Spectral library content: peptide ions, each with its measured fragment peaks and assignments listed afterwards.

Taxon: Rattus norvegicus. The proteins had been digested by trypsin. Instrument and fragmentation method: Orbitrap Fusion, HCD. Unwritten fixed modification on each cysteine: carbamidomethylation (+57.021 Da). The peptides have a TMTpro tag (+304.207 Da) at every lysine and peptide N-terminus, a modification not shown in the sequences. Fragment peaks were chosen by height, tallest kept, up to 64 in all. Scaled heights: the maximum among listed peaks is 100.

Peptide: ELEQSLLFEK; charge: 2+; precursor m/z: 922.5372
120.081 12.4 "imm(F)", 173.500 71.1, 175.119 12.5, 227.103 6.1, 230.170 38.8, 232.177 9.5, 233.180 19.4, 244.093 7.8, 248.194 7.1, 272.172 6.5,
305.214 51.9 "whole tag", 323.225 6.0, 327.129 7.3, 343.125 12.4, 348.256 8.9, 388.288 20.1, 404.282 7.2, 406.262 22.4 "a1", 414.162 27.0, 418.300 7.1,
434.257 60.7 "b1", 451.320 100.0 "y1", 519.345 9.6 "a2", 539.314 7.1, 547.341 26.4 "b2", 562.351 7.0 "y2-H2O", 564.404 12.9, 575.388 5.9, 580.362 31.4 "y2", 584.290 8.5,
633.825 6.6, 659.355 9.7, 673.859 16.6, 676.383 40.1 "b3", 693.411 6.9, 727.431 28.9 "y3", 776.448 8.2 "a4", 798.504 11.7, 804.442 21.6 "b4", 814.864 6.2,
840.514 17.7 "y4", 841.517 20.7, 873.461 8.0 "b5-H2O", 891.473 37.8 "b5", 954.605 5.8, 976.563 10.3 "a6", 986.547 14.7 "b6-H2O", 987.550 15.2 "b6-H2O M+1", 1004.557 18.2 "b6", 1005.561 30.1,
1040.629 8.8 "y6", 1117.642 16.7 "b7", 1118.644 18.7 "b7 M+1", 1265.711 13.1, 1324.744 23.2, 1394.756 13.8, 1411.814 7.2, 1431.535 6.4, 1683.927 11.9, 1684.929 18.2,
1686.937 11.6, 1687.937 14.1, 1689.946 24.5, 1705.729 6.8
Match probability: 0.99

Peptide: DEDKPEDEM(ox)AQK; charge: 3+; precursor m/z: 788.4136
173.150 11.0, 173.500 42.4, 175.119 11.3, 230.170 91.9, 232.177 18.7, 233.180 43.0, 288.203 20.4, 305.214 80.5 "whole tag", 342.130 11.0 "internal-PED", 348.256 17.1,
376.288 20.3, 388.288 62.9, 420.241 72.6 "b1", 451.320 91.7 "y1", 521.289 10.9 "a2", 548.810 34.4 "b4++", 549.283 19.1 "b2", 562.352 13.1 "y2-NH3", 575.822 16.6, 579.379 40.0 "y2",
648.400 13.2, 650.415 44.5 "y3", 661.857 21.4 "b6++", 664.311 100.0 "b3", 681.336 10.6, 719.371 53.7 "b7++", 719.872 56.7 "b7++ M+1", 733.452 10.4 "y4-CH4SO", 734.456 14.4, 738.733 15.5,
760.450 11.0, 761.411 13.6, 767.078 89.1 "precursor-CH4SO+++", 769.895 16.0, 774.432 12.0 "internal-EDKP", 783.892 26.1 "b8++", 818.464 20.0 "y9-CH4SO++", 818.965 25.0 "y9-CH4SO++ M+1", 825.411 11.6, 850.463 11.2 "y9++",
860.929 19.3, 862.495 38.5 "y5-CH4SO", 924.958 11.2, 925.958 11.4, 936.477 19.3, 940.493 18.5, 942.496 20.2, 977.521 13.5 "y6-CH4SO", 998.512 18.3, 1036.533 10.6,
1063.047 10.6, 1069.548 23.0, 1070.046 37.8, 1070.547 65.5, 1072.053 61.8, 1073.056 87.5, 1096.610 17.4 "b4", 1102.546 28.2, 1105.055 17.4, 1203.616 40.0 "y8-CH4SO",
1277.594 10.8, 1282.619 10.0, 1283.618 19.8, 1988.982 11.1
Match probability: 0.99

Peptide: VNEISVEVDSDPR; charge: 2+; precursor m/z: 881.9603
140.082 1.2, 158.092 1.2 "y1-NH3", 173.500 3.7, 175.119 13.0 "y1", 230.170 4.7, 233.180 1.8, 254.161 3.1 "y2-H2O", 255.145 6.3 "y2-NH3", 272.172 100.0 "y2", 305.215 4.4 "whole tag",
323.226 1.2, 370.172 1.0 "y3-NH3", 375.249 1.2, 376.288 3.3 "a1", 392.247 1.3, 404.283 6.3 "b1", 451.320 2.3, 474.230 2.1 "y4", 518.326 2.7 "b2", 619.373 1.8 "a3",
621.361 1.1, 647.369 6.9 "b3", 732.458 1.3 "a4", 750.402 1.2, 760.453 4.8 "b4", 847.484 3.1 "b5", 928.543 2.2 "b6-H2O", 946.556 1.5 "b6", 1075.596 3.6 "b7", 1289.691 1.3 "b9",
1491.752 3.4 "b11", 1602.783 1.2, 1607.803 1.7
Match probability: 0.99

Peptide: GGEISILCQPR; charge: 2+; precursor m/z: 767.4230
136.076 12.9, 158.092 6.8 "y1-NH3", 169.097 5.9, 173.502 14.9, 175.119 11.8 "y1", 230.170 20.8, 232.177 5.0, 233.180 9.7, 249.123 46.3, 255.145 31.3 "y2-NH3",
272.172 29.7 "y2", 278.114 4.6, 289.096 6.1, 305.215 12.1 "whole tag", 320.161 9.8, 330.145 5.0, 362.236 7.9 "b1", 365.193 6.2, 365.706 13.3, 366.177 10.0,
374.711 5.5, 400.230 7.5 "y3", 417.213 19.3, 419.258 6.6 "b2", 422.248 9.9, 451.320 8.7, 482.308 15.9, 520.305 7.7 "a3", 548.300 21.3 "b3", 560.261 7.2 "y4",
661.383 15.1 "b4", 665.342 18.2, 673.345 6.9 "y5", 730.405 11.9 "b5-H2O", 748.416 26.3 "b5", 828.406 8.6, 833.503 6.3 "a6", 843.490 10.4 "b6-H2O", 861.499 17.5 "b6", 873.461 12.3 "y7",
914.451 4.8, 941.445 4.9, 942.448 25.0, 974.584 12.2 "b7", 986.545 25.8 "y8", 1055.534 6.2, 1106.618 6.0, 1172.607 5.7 "y10", 1229.631 11.1, 1301.663 7.0,
1304.675 16.5, 1355.680 7.7, 1356.679 8.6, 1359.690 7.9, 1360.691 9.6, 1361.692 13.1, 1372.700 39.3, 1373.701 97.4, 1376.711 66.2, 1377.714 79.0,
1378.718 100.0, 1402.699 5.5, 1404.705 4.7, 1406.711 4.9
Match probability: 0.99

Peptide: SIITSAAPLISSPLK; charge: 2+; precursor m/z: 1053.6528
120.081 21.9, 136.076 19.0, 155.093 14.1, 158.092 9.5, 159.092 9.8, 173.500 78.9, 175.119 39.9, 211.144 10.3, 227.103 9.1, 230.170 33.0,
232.176 11.1, 233.180 17.4, 242.150 11.2, 259.111 11.2, 266.125 22.9, 305.214 66.5 "whole tag", 323.225 11.5, 348.256 16.8, 376.252 12.7, 376.288 9.1,
388.288 18.7, 390.303 9.1, 392.246 32.6 "b1", 404.283 25.6, 418.298 20.2, 419.257 12.4, 420.242 11.0, 434.257 13.9, 451.320 100.0 "y1", 490.294 11.9,
505.330 36.1 "b2", 514.296 19.5, 522.810 18.4, 548.372 8.0, 564.404 9.9 "y2", 566.348 8.5, 578.326 18.5, 589.363 16.6, 591.343 13.4, 595.300 20.4,
605.394 8.9, 606.340 14.0, 618.415 17.8 "b3", 661.456 26.8 "y3", 704.425 15.0, 717.421 24.5, 719.428 10.4, 719.461 11.1 "b4", 748.489 11.1 "y4", 750.431 23.9,
773.447 19.4, 788.489 9.1 "b5-H2O", 791.458 38.0, 802.906 9.4, 806.495 12.7 "b5", 816.489 11.4, 835.521 11.1 "y5", 872.517 22.1, 877.532 16.6 "b6", 890.526 21.0,
948.567 33.7 "b7", 1075.596 13.2, 1158.738 9.8 "y8", 1180.629 8.3
Match probability: 0.99

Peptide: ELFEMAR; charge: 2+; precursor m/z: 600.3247
120.081 22.3 "imm(F)", 158.092 21.8 "y1-NH3", 173.498 10.4, 173.503 5.5, 175.090 5.2 "internal-MA-CO", 175.119 100.0 "y1", 203.085 5.0 "internal-MA", 229.130 21.4 "y2-NH3", 230.170 21.5, 232.177 4.5,
233.165 5.5 "internal-LF-CO", 233.180 10.7, 246.156 11.8 "y2", 261.160 11.5 "internal-LF", 277.118 12.3 "internal-FE", 305.214 16.0 "whole tag", 360.170 13.5 "y3-NH3", 377.197 58.8 "y3", 390.202 17.1 "internal-LFE", 406.262 5.8 "a1",
408.159 4.6 "internal-FEM", 418.299 6.0, 434.257 32.3 "b1", 451.320 14.3, 479.196 3.9 "internal-FEMA", 489.213 3.8 "y4-NH3", 506.239 5.1 "y4", 515.352 6.0, 517.367 3.9, 519.346 3.6 "a2",
547.341 40.1 "b2", 591.318 3.6 "precursor-H2O++", 598.388 5.0, 602.383 5.4, 636.281 5.4 "y5-NH3", 653.307 9.6 "y5", 666.414 5.6 "a3", 685.421 6.3, 694.409 31.0 "b3", 764.393 3.7,
766.392 43.0 "y6", 795.457 6.2 "a4", 823.452 56.0 "b4", 952.457 3.8, 954.493 12.7 "b5", 967.469 4.6, 970.478 11.7, 1021.480 13.9, 1022.480 14.8, 1024.490 7.6,
1026.496 13.8, 1027.499 19.2, 1038.505 47.4, 1038.631 3.6, 1039.504 95.5, 1039.630 8.0, 1042.516 54.2, 1043.520 57.4, 1043.641 4.7, 1044.523 97.0,
1045.646 6.0, 1067.504 4.4, 1070.509 5.2, 1072.514 7.5
Match probability: 0.99